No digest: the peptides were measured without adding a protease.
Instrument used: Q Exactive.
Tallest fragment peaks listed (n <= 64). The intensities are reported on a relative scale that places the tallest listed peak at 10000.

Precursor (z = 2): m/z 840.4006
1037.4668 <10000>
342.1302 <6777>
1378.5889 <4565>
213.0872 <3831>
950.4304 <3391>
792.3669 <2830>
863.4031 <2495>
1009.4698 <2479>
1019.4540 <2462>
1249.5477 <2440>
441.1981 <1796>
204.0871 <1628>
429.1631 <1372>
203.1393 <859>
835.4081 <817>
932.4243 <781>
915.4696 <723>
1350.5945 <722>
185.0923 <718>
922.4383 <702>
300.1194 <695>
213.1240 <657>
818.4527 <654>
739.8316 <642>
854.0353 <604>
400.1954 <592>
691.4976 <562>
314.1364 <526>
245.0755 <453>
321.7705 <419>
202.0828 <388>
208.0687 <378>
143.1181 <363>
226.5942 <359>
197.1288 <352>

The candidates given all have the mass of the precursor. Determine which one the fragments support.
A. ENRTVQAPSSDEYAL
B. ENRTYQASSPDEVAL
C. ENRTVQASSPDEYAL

Candidate B. Compare the matched b and y ions: 2 for A, 8 for B and 2 for C.

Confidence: 99%
Interpreted peaks: [(185.09, "internal SP"), (203.14, "y2"), (213.09, "internal PD"), (245.08, "internal DE"), (300.12, "internal SPD"), (342.13, "internal PDE"), (400.20, "b3"), (429.16, "internal SPDE"), (441.20, "internal PDEV"), (792.37, "b6"), (835.41, "a7"), (863.40, "b7"), (922.44, "a8"), (932.42, "b8-18"), (950.43, "b8"), (1009.47, "a9"), (1019.45, "b9-18"), (1037.47, "b9"), (1249.55, "b11"), (1350.59, "a12"), (1378.59, "b12")]